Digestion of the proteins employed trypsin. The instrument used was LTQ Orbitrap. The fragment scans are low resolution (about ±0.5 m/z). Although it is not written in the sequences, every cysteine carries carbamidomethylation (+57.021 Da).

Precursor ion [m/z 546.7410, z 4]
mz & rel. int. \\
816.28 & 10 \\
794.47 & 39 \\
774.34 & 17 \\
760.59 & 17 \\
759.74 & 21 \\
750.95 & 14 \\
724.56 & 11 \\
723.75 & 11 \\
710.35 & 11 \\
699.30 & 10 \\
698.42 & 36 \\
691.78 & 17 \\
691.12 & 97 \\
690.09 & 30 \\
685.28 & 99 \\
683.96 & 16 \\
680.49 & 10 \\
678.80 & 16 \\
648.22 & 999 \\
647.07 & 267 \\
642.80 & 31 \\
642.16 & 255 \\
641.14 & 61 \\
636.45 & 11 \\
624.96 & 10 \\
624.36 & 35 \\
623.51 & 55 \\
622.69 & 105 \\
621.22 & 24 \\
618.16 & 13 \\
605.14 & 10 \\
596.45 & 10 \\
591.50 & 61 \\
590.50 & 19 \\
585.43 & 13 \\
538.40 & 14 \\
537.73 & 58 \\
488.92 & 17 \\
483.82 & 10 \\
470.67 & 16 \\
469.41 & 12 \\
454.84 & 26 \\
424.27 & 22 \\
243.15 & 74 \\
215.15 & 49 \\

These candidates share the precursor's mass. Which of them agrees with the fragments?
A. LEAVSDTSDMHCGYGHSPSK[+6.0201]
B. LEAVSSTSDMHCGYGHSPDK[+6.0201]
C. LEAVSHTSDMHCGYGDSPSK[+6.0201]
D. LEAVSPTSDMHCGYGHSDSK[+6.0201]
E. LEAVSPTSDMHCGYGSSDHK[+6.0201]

(C)

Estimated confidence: very strong, 99%
Labelled peaks: a2 (215.15) | b2 (243.15) | y4 (424.27) | y16+++ (591.50) | y11++ (622.69) | y18-H2O+++ (642.16) | y18+++ (648.22) | b12++ or y19-H2O+++ (685.28) | y19+++ (691.12)